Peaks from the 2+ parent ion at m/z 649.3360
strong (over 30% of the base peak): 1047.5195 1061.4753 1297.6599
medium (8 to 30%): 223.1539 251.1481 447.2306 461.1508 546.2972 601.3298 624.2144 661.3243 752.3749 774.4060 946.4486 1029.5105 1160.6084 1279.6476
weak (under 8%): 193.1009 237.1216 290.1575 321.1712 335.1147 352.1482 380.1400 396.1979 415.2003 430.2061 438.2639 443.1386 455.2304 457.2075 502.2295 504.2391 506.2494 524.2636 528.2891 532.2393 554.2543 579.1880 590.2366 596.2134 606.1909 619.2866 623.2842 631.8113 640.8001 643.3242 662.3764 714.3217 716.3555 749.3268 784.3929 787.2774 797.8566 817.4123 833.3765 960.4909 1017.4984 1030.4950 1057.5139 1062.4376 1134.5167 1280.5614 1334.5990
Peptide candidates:
* HLSWLDVSANR - 99%
Elemental formula: C57H88N18O17 | Error: -0.0 ppm | Protein match: Insulin-like growth factor-binding protein complex acid labile subunit (LOC106601095, A0A1S3R9S0) | Residues: 477-487 | Precursor neutral mass: 1296.657 Da | Order taken from the database: S8-R11
Fragment assignments: 223.1539: a(2), 251.1481: b(2), 415.2003: WLD internal, 430.2061: y(4)-NH3, 447.2306: y(4), 502.2295: SWLD internal, 506.2494: b(4)-H2O, 524.2636: b(4), 528.2891: y(5)-H2O, 546.2972: y(5), 643.3242: y(6)-H2O, 661.3243: y(6), 752.3749: b(6), 774.4060: y(7), 960.4909: y(8), 1029.5105: y(9)-H2O, 1030.4950: y(9)-NH3, 1047.5195: y(9), 1160.6084: y(10), 1297.6599: precursor

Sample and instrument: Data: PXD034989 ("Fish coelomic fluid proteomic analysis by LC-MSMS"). Digestion: trypsin. Instrument for these spectra: timsTOF Pro.